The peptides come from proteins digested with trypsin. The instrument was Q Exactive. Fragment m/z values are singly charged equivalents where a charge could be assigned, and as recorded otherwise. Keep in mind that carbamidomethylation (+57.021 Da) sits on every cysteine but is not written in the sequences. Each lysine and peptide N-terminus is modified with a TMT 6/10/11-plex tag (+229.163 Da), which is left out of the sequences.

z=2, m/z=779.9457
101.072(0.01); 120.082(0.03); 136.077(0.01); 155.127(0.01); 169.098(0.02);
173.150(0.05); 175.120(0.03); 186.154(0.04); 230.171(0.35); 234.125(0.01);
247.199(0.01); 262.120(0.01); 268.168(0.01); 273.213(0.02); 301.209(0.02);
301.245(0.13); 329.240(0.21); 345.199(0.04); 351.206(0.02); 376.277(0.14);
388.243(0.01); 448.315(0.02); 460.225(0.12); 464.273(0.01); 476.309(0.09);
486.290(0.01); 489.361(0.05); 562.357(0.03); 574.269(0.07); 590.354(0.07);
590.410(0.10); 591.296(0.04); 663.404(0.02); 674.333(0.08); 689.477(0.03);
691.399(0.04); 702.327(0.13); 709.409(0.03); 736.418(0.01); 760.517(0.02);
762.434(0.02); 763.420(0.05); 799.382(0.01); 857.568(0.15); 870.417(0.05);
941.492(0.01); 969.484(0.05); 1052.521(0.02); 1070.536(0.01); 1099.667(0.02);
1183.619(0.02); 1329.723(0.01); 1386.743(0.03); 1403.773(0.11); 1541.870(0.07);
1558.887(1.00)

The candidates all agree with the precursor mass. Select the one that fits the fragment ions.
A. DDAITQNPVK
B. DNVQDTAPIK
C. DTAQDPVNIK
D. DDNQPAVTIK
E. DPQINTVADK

Result: D, DDNQPAVTIK.

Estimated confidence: 99%
Identified fragments: 1558.887 [prec], 230.171 [tag ion], 857.568 [y6], 376.277 [y1], 702.327 [b4], 460.225 [b2], 590.410 [y3], 674.333 [a4], 574.269 [b3], 969.484 [b7], 489.361 [y2], 870.417 [b6], 345.199 [b1], 689.477 [y4], 1052.521 [b8-H2O], 760.517 [y5], 1183.619 [b9], 1099.667 [y8], 1070.536 [b8], 941.492 [a7], 101.072 [immonium Q], 799.382 [b5], 268.168 [internal PAV]